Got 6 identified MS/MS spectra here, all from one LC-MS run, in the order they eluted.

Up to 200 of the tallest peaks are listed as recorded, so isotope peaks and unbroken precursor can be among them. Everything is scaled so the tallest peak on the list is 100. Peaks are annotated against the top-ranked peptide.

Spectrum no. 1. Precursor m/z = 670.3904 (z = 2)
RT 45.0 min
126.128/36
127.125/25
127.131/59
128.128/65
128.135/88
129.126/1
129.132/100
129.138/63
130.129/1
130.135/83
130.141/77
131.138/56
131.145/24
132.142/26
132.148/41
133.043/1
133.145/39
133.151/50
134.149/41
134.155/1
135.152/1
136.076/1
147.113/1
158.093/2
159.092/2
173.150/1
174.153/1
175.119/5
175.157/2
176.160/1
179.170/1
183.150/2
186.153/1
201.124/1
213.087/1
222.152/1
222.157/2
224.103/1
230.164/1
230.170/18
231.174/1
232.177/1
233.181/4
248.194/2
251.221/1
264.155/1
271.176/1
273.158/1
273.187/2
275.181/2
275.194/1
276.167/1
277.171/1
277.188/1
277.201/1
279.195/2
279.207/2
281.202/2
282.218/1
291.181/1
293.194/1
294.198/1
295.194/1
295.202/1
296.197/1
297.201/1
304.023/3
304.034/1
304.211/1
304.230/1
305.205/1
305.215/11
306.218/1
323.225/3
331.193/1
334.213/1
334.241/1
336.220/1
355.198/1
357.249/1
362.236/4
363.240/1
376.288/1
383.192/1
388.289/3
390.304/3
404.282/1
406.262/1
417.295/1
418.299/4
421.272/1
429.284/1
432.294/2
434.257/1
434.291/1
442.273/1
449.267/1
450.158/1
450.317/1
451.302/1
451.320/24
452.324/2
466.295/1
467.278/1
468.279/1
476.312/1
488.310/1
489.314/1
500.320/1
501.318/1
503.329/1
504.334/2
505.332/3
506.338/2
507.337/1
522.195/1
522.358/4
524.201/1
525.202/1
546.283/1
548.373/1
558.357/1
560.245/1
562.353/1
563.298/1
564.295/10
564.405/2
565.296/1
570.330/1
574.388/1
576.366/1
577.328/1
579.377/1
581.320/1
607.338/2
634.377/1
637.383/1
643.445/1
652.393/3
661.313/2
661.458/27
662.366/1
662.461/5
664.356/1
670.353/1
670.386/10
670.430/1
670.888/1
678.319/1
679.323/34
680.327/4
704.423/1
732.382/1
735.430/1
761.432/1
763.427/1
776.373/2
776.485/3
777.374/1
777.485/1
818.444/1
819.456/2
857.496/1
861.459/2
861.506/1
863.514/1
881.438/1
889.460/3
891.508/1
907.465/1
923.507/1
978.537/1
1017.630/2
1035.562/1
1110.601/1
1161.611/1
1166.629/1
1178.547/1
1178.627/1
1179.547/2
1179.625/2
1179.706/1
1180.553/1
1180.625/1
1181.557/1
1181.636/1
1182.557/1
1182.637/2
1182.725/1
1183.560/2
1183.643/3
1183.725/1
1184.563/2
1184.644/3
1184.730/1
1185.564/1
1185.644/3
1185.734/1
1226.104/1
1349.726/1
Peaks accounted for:
126.128 tag reporter
127.125 tag reporter
127.131 tag reporter
128.128 tag reporter
128.135 tag reporter
129.126 tag reporter
129.132 tag reporter
129.138 tag reporter
130.129 tag reporter
130.135 tag reporter
130.141 tag reporter
131.138 tag reporter
131.145 tag reporter
132.142 tag reporter
132.148 tag reporter
133.145 tag reporter
133.151 tag reporter
134.149 tag reporter
134.155 tag reporter
135.152 tag reporter
213.087 int DP
305.215 tag ion
306.218 tag ion+i
334.241 a1
362.236 b1
363.240 b1+i
421.272 a2
434.291 y1-17
449.267 b2
451.320 y1
452.324 y1+i
546.283 b3-18
564.295 b3
564.405 y2
565.296 b3+i
643.445 y3-18
661.313 b4-18
661.458 y3
662.461 y3+i
670.386 precursor(2+)
670.888 precursor(2+)+i
679.323 b4
680.327 b4+i
776.373 b5
776.485 y4
777.374 b5+i
777.485 y4+i
861.459 a6
889.460 b6
891.508 y5
978.537 y6
Suggested sequence: (tmtpro)-GSDDPIK(tmtpro)
Confidence: 0.99
Next best: none in contention
Bonds covered: 6 of 6
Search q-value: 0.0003
Residues the ladder does not order: none
Likely interfering peptide: (tmtpro)-ISAQDAK(tmtpro) (2+, m/z 670.90): b2 505.332, y2 522.358, b3 576.366, y3 637.383, b4 704.423, b5 819.456, y6 923.507

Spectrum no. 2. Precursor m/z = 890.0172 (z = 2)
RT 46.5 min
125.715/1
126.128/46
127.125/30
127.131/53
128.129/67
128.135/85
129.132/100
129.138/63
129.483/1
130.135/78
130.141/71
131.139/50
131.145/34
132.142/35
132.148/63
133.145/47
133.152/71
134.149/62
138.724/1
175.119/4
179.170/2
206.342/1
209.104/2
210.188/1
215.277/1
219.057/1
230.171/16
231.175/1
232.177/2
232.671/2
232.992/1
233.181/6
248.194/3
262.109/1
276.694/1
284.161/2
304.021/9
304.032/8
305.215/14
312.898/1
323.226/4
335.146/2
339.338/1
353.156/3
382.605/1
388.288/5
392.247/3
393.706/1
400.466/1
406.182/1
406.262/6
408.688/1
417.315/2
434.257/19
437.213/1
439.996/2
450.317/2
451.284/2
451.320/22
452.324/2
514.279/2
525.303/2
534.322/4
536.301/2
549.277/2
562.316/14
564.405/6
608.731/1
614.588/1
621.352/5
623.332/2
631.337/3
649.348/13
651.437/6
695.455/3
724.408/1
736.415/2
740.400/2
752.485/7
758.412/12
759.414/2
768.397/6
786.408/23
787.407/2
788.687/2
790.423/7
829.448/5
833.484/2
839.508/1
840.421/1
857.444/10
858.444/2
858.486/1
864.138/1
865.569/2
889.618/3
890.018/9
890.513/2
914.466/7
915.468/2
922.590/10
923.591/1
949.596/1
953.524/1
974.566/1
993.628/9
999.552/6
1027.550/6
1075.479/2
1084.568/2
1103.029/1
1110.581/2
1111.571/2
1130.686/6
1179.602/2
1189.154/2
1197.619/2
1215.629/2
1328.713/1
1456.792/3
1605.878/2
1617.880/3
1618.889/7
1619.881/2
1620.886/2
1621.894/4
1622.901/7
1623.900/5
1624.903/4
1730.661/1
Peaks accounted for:
126.128 tag reporter
127.125 tag reporter
127.131 tag reporter
128.129 tag reporter
128.135 tag reporter
129.132 tag reporter
129.138 tag reporter
130.135 tag reporter
130.141 tag reporter
131.139 tag reporter
131.145 tag reporter
132.142 tag reporter
132.148 tag reporter
133.145 tag reporter
133.152 tag reporter
134.149 tag reporter
209.104 int HA
305.215 tag ion
335.146 int QSH-18
353.156 int QSH
406.262 a1
434.257 b1
451.320 y1
452.324 y1+i
514.279 b7(2+)
534.322 a2
562.316 b2
564.405 y2
621.352 a3
631.337 b3-18
649.348 b3
651.437 y3
752.485 y4
758.412 a4
759.414 a4+i
768.397 b4-18
786.408 b4
787.407 b4+i
829.448 a5
840.421 b5-17
857.444 b5
858.444 b5+i
865.569 y5
890.018 precursor(2+)
890.513 precursor(2+)+i
914.466 b6
915.468 b6+i
922.590 y6
923.591 y6+i
993.628 y7
999.552 a7
1027.550 b7
1110.581 b8-18
1130.686 y8
1197.619 b9-18
1215.629 b9
1328.713 b10
Suggested sequence: (tmtpro)-EQSHAGLTSLK(tmtpro)
Confidence: 0.99
Next best: none in contention
Bonds covered: 10 of 10
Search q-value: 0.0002
From protein: 2-oxo-4-hydroxy-4-carboxy-5-ureidoimidazoline decarboxylase (Urad, M0RCU5)
Residues the ladder does not order: none

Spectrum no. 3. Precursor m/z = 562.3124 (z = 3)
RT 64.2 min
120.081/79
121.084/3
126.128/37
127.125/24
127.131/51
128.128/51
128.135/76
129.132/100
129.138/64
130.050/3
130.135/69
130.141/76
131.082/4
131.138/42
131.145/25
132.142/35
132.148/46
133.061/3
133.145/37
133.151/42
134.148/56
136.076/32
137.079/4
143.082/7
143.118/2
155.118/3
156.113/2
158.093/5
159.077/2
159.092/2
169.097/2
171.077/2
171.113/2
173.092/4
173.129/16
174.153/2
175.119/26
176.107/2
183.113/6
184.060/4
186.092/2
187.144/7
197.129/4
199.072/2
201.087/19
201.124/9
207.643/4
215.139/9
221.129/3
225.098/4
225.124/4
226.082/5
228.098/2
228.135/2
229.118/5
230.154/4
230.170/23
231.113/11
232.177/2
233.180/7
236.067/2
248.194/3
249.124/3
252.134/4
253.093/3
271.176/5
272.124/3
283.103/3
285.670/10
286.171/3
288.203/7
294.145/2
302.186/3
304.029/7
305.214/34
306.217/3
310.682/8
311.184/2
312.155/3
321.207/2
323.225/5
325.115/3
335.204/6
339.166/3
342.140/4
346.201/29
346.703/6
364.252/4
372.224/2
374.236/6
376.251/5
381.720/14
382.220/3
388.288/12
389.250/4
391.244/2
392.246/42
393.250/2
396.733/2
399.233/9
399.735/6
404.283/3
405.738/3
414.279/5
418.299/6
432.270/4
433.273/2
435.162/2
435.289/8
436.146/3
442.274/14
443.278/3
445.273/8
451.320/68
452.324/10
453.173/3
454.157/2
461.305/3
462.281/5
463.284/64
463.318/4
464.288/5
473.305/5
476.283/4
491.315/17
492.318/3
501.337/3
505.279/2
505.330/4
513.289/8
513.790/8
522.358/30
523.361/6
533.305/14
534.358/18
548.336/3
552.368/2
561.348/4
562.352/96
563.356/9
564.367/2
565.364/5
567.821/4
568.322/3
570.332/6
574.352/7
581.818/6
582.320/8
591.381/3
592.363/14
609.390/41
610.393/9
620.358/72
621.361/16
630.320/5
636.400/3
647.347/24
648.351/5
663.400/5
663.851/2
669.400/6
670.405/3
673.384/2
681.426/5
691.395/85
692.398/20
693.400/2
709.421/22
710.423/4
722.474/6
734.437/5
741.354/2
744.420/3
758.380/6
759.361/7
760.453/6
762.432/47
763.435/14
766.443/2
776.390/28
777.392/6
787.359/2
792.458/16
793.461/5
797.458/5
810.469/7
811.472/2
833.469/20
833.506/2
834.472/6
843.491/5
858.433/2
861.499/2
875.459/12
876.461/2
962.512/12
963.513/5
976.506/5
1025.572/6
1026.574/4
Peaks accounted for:
120.081 imm F
121.084 imm F+i
126.128 tag reporter
127.125 tag reporter
127.131 tag reporter
128.128 tag reporter
128.135 tag reporter
129.132 tag reporter
129.138 tag reporter
130.135 tag reporter
130.141 tag reporter
131.138 tag reporter
131.145 tag reporter
132.142 tag reporter
132.148 tag reporter
133.145 tag reporter
133.151 tag reporter
134.148 tag reporter
158.093 y1-17
175.119 y1
271.176 y2-17
288.203 y2
305.214 tag ion
306.217 tag ion+i
364.252 a1
372.224 y3-17
389.250 y3
392.246 b1
393.250 b1+i
435.289 a2
445.273 b2-18
463.284 b2
464.288 b2+i
476.283 y4
533.305 y5
534.358 a3
630.320 y6-17
647.347 y6
648.351 y6+i
681.426 a4
709.421 b4
710.423 b4+i
758.380 y7-18
759.361 y7-17
776.390 y7
777.392 y7+i
792.458 b5-18
793.461 b5-18+i
810.469 b5
811.472 b5+i
858.433 y8-17
875.459 y8
876.461 y8+i
976.506 y9
Suggested sequence: (tmtpro)-SAVFTVENGSTIR
Confidence: 0.99
Next best: none in contention
Bonds covered: 11 of 12
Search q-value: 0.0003
From protein: Kynurenine/alpha-aminoadipate aminotransferase, mitochondrial (Aadat, Q64602)
Residues the ladder does not order: V3-F4
Likely interfering peptide: (tmtpro)-SVEAAAELSAK(tmtpro) (3+, m/z 562.00): y1 451.320, b2 491.315, y2 522.358, y3 609.390, b3 620.358, b4 691.395, y4 722.474, b5 762.432, b6 833.469, b7 962.512

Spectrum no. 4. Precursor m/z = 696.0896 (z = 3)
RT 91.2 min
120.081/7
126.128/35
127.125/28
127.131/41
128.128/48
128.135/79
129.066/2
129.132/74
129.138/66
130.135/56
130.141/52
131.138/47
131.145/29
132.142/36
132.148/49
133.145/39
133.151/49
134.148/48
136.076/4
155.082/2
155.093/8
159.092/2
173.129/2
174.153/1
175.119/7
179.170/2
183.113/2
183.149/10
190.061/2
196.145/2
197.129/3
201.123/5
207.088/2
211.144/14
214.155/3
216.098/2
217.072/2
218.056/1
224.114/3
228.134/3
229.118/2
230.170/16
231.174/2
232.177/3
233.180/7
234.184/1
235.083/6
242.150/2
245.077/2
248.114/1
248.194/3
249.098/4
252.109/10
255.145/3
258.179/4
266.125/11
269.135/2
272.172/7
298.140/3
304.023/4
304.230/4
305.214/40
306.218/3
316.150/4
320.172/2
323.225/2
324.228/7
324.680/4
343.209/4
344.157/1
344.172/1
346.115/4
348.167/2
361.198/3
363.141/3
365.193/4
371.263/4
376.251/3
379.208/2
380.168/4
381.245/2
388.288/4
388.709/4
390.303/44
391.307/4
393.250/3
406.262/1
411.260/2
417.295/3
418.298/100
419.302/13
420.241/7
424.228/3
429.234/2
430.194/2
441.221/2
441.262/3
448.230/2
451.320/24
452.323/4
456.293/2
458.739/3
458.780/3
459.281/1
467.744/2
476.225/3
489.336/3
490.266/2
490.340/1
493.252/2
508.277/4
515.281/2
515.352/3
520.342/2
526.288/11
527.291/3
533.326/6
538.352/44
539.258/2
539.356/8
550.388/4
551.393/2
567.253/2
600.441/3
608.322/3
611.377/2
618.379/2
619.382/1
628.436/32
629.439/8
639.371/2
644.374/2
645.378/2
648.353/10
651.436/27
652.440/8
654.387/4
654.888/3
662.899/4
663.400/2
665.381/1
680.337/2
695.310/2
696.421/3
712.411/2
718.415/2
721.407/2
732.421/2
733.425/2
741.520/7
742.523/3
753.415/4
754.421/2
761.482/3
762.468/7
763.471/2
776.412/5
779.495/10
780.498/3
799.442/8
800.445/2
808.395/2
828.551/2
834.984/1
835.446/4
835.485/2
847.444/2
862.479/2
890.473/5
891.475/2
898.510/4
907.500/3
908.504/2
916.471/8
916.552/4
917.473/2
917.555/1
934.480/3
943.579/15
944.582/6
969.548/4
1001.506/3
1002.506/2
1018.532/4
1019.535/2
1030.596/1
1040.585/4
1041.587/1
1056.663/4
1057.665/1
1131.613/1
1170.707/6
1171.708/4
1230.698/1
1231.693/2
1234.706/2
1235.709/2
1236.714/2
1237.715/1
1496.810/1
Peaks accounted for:
126.128 tag reporter
127.125 tag reporter
127.131 tag reporter
128.128 tag reporter
128.135 tag reporter
129.132 tag reporter
129.138 tag reporter
130.135 tag reporter
130.141 tag reporter
131.138 tag reporter
131.145 tag reporter
132.142 tag reporter
132.148 tag reporter
133.145 tag reporter
133.151 tag reporter
134.148 tag reporter
173.129 int LS-28
183.113 int LS-18
183.149 int PL-28
201.123 int LS
211.144 int PL
214.155 int QI-28
224.114 int NH-28
228.134 int LN
229.118 int DL
242.150 int QI
252.109 int NH
266.125 int HQ
298.140 int LSD-18
305.214 tag ion
306.218 tag ion+i
316.150 int LSD
324.228 int PLL
365.193 int LNH
379.208 int HQI
380.168 int NHQ
381.245 y4-18(2+)
390.303 a1
391.307 a1+i
411.260 int PLLS
418.298 b1
419.302 b1+i
429.234 int LLSD
430.194 int SDLN
451.320 y1
452.323 y1+i
458.780 y5(2+)
459.281 y5(2+)+i
493.252 int LNHQ
515.352 b2
520.342 y2-18
526.288 int PLLSD
527.291 int PLLSD+i
538.352 y2
539.356 y2+i
600.441 a3
628.436 b3
629.439 b3+i
639.371 int PLLSDL
645.378 b9-18(2+)
651.436 y3
652.440 y3+i
654.387 b9(2+)
654.888 b9(2+)+i
718.415 b10(2+)
721.407 y10-17(2+)
741.520 b4
742.523 b4+i
761.482 y4-18
762.468 y4-17
763.471 y4-17+i
779.495 y4
780.498 y4+i
828.551 b5
834.984 y12(2+)
835.485 y12(2+)+i
916.552 y5
917.555 y5+i
943.579 b6
944.582 b6+i
1030.596 y6
1056.663 b7
1057.665 b7+i
1170.707 b8
1171.708 b8+i
Suggested sequence: (tmtpro)-IPLLSDLNHQISK(tmtpro)
Confidence: 0.99
Next best: none in contention
Bonds covered: 12 of 12
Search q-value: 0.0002
From protein: Peroxiredoxin-4 (Prdx4, Q9Z0V5)
Residues the ladder does not order: none

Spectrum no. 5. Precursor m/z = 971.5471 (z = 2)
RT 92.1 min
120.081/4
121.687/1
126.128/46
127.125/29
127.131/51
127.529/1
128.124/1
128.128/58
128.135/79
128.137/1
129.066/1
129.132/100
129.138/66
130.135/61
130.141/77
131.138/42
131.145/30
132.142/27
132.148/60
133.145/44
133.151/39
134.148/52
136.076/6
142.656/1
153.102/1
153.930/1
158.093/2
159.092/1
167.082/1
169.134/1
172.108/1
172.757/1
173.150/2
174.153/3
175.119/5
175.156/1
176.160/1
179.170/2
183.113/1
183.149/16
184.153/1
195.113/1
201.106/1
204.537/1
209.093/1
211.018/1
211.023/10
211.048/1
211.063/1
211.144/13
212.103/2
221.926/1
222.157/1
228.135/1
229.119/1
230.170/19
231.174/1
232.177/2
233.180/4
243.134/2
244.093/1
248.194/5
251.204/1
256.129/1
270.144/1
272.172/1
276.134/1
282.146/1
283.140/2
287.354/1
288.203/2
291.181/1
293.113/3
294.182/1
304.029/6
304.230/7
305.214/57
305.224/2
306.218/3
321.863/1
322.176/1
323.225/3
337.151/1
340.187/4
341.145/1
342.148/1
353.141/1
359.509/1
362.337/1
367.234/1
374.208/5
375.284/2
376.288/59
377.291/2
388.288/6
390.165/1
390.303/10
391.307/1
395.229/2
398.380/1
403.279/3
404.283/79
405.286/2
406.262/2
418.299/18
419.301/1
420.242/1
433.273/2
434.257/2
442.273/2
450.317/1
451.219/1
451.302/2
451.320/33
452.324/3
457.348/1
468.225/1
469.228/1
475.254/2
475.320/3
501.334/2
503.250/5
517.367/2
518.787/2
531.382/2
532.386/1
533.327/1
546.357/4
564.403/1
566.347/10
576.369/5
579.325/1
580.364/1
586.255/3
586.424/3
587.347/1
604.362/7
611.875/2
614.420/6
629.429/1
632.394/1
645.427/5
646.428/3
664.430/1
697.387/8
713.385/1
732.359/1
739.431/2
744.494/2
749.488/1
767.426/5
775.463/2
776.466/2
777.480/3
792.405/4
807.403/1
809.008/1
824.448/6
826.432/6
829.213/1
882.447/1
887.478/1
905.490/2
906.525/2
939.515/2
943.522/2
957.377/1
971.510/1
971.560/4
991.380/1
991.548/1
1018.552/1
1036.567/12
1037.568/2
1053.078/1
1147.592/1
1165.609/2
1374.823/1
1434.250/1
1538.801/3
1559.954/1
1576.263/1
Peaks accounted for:
126.128 tag reporter
127.125 tag reporter
127.131 tag reporter
128.124 tag reporter
128.128 tag reporter
128.135 tag reporter
128.137 tag reporter
129.132 tag reporter
129.138 tag reporter
130.135 tag reporter
130.141 tag reporter
131.138 tag reporter
131.145 tag reporter
132.142 tag reporter
132.148 tag reporter
133.145 tag reporter
133.151 tag reporter
134.148 tag reporter
136.076 imm Y
183.149 int PI-28
184.153 int PI-28+i
211.144 int PI
243.134 int LE
293.113 int YE
305.214 tag ion
306.218 tag ion+i
322.176 int EPL-18
340.187 int EPL
374.208 int PIY
376.288 a1
377.291 a1+i
390.165 int YEP
404.283 b1
405.286 b1+i
451.320 y1
452.324 y1+i
469.228 int EPLE
501.334 b2
503.250 int PIYE
518.787 y6(2+)
566.347 y2
586.255 int PLEMD
586.424 a3
614.420 b3
697.387 y3
713.385 int PIYEPL
749.488 a4
777.480 b4
826.432 y4
906.525 b5
939.515 y5
1018.552 y6-18
1036.567 y6
1037.568 y6+i
1147.592 y7-18
1165.609 y7
1538.801 y10
Suggested sequence: (tmtpro)-VPIYEPLEMDK(tmtpro)
Confidence: 0.99
Next best: none in contention
Bonds covered: 10 of 10
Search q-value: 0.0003
From protein: 5'-nucleotidase (Nt5e, P21588)
Residues the ladder does not order: none

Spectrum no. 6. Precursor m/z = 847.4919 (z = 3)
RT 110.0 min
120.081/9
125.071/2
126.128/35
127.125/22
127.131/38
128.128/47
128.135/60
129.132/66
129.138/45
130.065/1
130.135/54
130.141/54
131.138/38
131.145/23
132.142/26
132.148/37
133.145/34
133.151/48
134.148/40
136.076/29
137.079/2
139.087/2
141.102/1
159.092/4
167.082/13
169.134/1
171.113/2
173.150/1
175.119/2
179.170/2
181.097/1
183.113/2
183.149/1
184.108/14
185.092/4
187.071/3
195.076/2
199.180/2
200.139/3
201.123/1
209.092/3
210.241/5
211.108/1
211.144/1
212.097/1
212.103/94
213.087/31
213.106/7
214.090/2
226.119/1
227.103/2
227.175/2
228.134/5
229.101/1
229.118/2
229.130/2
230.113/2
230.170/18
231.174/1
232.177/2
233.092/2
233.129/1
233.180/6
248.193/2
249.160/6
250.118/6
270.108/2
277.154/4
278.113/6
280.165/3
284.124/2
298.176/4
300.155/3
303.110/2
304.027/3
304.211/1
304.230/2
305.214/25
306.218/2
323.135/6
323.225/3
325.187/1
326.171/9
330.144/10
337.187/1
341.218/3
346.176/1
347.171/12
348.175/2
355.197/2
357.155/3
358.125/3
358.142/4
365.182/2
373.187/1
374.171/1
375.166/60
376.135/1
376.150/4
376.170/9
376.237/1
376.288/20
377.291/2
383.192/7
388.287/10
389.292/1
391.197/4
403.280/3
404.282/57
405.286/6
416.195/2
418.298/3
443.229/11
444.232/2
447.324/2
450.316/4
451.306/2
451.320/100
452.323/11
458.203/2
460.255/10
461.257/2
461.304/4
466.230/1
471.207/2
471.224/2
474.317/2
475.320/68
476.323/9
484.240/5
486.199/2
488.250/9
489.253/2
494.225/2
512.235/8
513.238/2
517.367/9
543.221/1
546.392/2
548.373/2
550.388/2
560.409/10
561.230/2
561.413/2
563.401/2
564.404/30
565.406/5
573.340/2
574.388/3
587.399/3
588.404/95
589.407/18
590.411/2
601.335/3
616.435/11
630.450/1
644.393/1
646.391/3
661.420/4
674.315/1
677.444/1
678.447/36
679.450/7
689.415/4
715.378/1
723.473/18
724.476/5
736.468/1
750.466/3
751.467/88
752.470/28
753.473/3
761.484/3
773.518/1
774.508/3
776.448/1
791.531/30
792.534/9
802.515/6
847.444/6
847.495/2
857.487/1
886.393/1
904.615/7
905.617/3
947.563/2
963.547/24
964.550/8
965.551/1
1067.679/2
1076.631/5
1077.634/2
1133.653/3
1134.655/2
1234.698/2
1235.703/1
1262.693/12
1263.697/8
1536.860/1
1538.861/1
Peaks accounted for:
126.128 tag reporter
127.125 tag reporter
127.131 tag reporter
128.128 tag reporter
128.135 tag reporter
129.132 tag reporter
129.138 tag reporter
130.135 tag reporter
130.141 tag reporter
131.138 tag reporter
131.145 tag reporter
132.142 tag reporter
132.148 tag reporter
133.145 tag reporter
133.151 tag reporter
134.148 tag reporter
136.076 imm Y
137.079 imm Y+i
171.113 int LG
184.108 int PN-28
185.092 int PD-28
187.071 int GE
199.180 int IL-28
200.139 int LN-28
201.123 int DL-28
209.092 int EP-18
212.103 int PN
213.087 int PD
213.106 int PN+i
214.090 int PD+i
227.103 int EP
227.175 int IL
228.134 int LN
229.118 int DL
249.160 int LY-28
250.118 int NY-28
277.154 int LY
278.113 int NY
284.124 int GEP
300.155 int LGE
305.214 tag ion
306.218 tag ion+i
326.171 int PDL
341.218 int ILN
375.166 int PNY
376.150 int YPD
376.170 int PNY+i
376.288 a1
377.291 a1+i
383.192 int PDLG
391.197 int NYI
404.282 b1
405.286 b1+i
447.324 a2
451.320 y1
452.323 y1+i
475.320 b2
476.323 b2+i
488.250 int PNYI
489.253 int PNYI+i
512.235 int PDLGE
513.238 int PDLGE+i
546.392 y2-18
560.409 a3
561.413 a3+i
564.404 y2
565.406 y2+i
588.404 b3
589.407 b3+i
590.411 b3+2i
601.335 int PNYIL
661.420 y3-17
678.447 y3
679.450 y3+i
715.378 int PNYILN
723.473 a4
724.476 a4+i
751.467 b4
752.470 b4+i
753.473 b4+2i
773.518 y4-18
774.508 y4-17
791.531 y4
792.534 y4+i
847.495 precursor(3+)
904.615 y5
905.617 y5+i
963.547 b6
964.550 b6+i
965.551 b6+2i
1067.679 y6
1076.631 b7
1077.634 b7+i
1133.653 b8
1134.655 b8+i
1234.698 a9
1235.703 a9+i
1262.693 b9
1263.697 b9+i
Suggested sequence: (tmtpro)-VALYPDLGEPNYILNIK(tmtpro)
Confidence: 0.99
Next best: none in contention
Bonds covered: 14 of 16
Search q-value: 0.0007
From protein: Apolipoprotein B-100 (Apob, Q7TMA5)
Residues the ladder does not order: P5-D6, P10-N11

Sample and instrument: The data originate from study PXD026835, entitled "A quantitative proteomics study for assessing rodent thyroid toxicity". Sample: Rattus norvegicus. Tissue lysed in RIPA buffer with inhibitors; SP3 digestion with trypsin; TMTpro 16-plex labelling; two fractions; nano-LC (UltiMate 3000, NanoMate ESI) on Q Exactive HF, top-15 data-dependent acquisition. Protease used: trypsin. Acquired on Q Exactive HF with HCD.